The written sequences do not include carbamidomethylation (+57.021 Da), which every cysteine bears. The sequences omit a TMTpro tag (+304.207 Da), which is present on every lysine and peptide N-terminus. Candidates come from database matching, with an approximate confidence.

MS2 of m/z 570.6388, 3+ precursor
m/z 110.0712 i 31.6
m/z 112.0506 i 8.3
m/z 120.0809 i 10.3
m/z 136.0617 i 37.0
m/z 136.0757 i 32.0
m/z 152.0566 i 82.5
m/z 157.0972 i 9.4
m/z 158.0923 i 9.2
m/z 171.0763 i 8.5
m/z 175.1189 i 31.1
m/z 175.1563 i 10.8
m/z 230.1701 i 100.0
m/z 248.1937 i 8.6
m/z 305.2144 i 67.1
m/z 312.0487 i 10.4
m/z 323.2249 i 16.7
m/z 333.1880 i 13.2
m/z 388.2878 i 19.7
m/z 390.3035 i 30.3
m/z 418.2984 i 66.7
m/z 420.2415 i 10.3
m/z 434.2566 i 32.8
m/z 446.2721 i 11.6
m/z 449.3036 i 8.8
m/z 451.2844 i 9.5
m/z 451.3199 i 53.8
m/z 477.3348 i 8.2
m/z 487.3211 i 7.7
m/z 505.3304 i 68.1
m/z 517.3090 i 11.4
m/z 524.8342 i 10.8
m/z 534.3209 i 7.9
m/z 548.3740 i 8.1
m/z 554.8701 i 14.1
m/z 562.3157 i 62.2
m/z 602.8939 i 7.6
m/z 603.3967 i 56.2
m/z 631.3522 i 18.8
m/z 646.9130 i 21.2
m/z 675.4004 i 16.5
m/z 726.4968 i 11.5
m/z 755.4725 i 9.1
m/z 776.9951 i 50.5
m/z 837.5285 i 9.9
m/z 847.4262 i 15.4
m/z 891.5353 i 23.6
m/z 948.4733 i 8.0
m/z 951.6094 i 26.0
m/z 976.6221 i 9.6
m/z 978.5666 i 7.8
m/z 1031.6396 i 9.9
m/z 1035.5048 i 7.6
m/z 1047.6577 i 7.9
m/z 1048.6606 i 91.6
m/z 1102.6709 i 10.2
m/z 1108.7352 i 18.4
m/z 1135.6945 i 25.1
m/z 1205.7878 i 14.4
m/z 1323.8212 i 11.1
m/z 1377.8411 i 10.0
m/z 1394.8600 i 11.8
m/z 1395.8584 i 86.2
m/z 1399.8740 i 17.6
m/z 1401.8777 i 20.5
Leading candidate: EQLSTSENALTGR (very high)
Chemical formula: C64[13C]7H121N19[15N]2O27
Matched intensity: 20%
Backbone bonds with an ion: 10 of 12
Source protein: Aryl hydrocarbon receptor nuclear translocator (ARNT, P27540)
Location: 223-235
Organism: Homo sapiens
Stretches of unproven order: S6-E7, T11-G12
Matched peaks:
intact tag: 305.2144
b2: 562.3157
b1: 434.2566
y1: 175.1189
y6: 631.3522
b3: 675.4004
y8: 847.4262
y3: 333.1880
y4: 446.2721
y5: 517.3090
y1-NH3: 158.0923
y9: 948.4733
a2: 534.3209
y10: 1035.5048

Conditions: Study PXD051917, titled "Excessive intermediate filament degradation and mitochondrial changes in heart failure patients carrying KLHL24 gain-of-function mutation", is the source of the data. Biological source: Homo sapiens. Proteolysis was carried out with trypsin. Instrument: Orbitrap Exploris 480; fragmentation: HCD.